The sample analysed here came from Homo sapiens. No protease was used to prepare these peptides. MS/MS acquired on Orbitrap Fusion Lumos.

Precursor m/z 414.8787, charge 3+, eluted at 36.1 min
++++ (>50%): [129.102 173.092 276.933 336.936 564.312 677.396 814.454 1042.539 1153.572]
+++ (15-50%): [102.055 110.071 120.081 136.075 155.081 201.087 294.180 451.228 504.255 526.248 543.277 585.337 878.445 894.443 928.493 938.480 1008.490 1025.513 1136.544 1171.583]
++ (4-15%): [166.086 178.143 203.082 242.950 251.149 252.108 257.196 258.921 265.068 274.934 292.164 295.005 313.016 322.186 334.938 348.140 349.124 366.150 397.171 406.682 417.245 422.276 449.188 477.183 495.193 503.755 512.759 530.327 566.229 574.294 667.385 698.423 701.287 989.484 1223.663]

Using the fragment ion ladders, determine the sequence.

The uncharged mass of the precursor at m/z 414.8787 (3+) is 1241.614 Da.

y ions: C-terminus first, starting mass water plus a proton (19.018):
y1 166.086: +147.068 = F
y2 322.186: +156.100 = R
y3 451.228: +129.042 = E
y4 564.312: +113.084 = L/I
y5 677.396: +113.084 = L/I
y6 814.454: +137.058 = H
y7 928.493: +114.039 = N
y8 1042.539: +114.046 = N
y9 1171.583: +129.044 = E
From the last y ion to the whole peptide (MH+): 71.04 = A

Reading from the N-terminal end, the b series starts at a proton (1.007):
b2 201.087: +200.080 = a gap that fits A + E, or C + P (order open)
b(n) 566.229: +365.142 = a gap (residues unknown)

Sequence matched: AENNHILERF (theoretical mass 1241.615 Da). The ladders do not distinguish L from I.

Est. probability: 99%
Assignments: 102.06 immonium E; 110.07 immonium H; 120.08 immonium F; 166.09 y1+; 173.09 a2+; 201.09 b2+; 251.15 internal HI; 252.11 internal NH; 322.19 y2+; 366.15 internal NNH; 451.23 y3+; 495.19 internal ENNH; 564.31 y4+; 566.23 b5+; 677.40 y5+; 814.45 y6+; 928.49 y7+; 1025.51 y8-NH3+; 1042.54 y8+; 1153.57 y9-H2O+; 1171.58 y9+
Looks chimeric with: KEGLDIYKKF (3+), giving 294.18 y2+; 422.28 y3+; 543.28 b5+; 585.34 y4+; 698.42 y5+